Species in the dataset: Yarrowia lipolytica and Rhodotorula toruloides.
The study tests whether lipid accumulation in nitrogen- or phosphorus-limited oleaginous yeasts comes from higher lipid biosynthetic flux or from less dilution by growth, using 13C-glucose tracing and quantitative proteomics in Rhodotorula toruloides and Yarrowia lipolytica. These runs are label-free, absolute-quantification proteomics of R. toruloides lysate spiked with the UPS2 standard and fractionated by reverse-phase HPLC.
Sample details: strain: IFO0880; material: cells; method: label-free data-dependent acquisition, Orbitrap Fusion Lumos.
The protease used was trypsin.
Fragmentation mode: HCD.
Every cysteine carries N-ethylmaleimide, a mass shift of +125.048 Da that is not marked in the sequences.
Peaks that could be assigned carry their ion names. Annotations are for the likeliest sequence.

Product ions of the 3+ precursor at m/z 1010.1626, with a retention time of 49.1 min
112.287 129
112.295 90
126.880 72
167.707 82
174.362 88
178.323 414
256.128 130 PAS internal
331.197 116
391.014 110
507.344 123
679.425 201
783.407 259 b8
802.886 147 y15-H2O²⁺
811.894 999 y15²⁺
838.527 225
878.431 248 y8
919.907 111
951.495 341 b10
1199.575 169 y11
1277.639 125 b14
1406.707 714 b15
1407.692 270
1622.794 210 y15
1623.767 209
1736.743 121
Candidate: GAARPTTQPAPASAEPPQTSSFPSSFAQNK (confidence 0.60); else anything else (confidence 0.40)